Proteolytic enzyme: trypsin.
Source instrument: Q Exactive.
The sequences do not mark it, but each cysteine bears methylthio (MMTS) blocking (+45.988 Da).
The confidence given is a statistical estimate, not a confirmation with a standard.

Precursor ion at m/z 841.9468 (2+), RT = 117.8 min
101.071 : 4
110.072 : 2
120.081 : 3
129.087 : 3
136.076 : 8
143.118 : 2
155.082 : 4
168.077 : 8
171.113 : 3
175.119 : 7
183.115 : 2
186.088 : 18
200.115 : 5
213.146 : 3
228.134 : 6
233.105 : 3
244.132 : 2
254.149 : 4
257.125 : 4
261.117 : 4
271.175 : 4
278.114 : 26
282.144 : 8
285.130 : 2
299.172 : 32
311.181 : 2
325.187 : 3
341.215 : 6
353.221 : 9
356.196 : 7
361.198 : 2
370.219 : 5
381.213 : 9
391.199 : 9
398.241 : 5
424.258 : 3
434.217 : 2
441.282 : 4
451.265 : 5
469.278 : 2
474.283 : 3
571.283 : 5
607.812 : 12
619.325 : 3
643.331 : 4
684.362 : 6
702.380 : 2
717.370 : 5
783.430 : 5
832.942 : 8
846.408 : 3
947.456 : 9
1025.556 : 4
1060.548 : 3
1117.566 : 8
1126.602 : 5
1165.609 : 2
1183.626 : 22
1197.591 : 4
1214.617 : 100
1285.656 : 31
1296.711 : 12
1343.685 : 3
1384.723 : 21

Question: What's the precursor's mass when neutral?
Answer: 1681.879 Da, which is the difference m/z − 1.00728 multiplied by 2.

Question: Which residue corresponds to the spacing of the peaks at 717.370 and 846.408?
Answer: The difference is 129.038, which corresponds to glutamate (E), residue mass 129.043.

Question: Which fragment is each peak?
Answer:
mz,ion
175.119,y1 +R
361.198,y2 +W
474.283,y3 +L
717.370,y5 +NE
846.408,y6 +E
947.456,y7 +T
1060.548,y8 +L
1117.566,y9 +G
1214.617,y10 +P
607.812,y10++
1285.656,y11 +A
643.331,y11++
1384.723,y12 +V
186.088,b2 +QG
299.172,b3 +I
398.241,b4 +V
469.278,b5 +A
1197.591,y10-NH3
168.077,b2-H2O
282.144,b3-NH3
381.213,b4-NH3
451.265,b5-H2O
101.071,a1
271.175,a3
441.282,a5
832.942,precursor-H2O++
143.118,GI-CO internal
155.082,PG internal
171.113,GI internal
325.187,VAPG internal

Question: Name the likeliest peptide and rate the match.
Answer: QGIVAPGLTENELWR - 99%

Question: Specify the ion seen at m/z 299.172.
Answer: mz=299.172; ion=b3; description=the first 3 residues (QGI), charge 1+

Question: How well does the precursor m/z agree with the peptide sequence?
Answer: The theoretical m/z is 841.9467, which gives an error of +0.2 ppm.

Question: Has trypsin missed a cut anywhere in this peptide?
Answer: None were missed.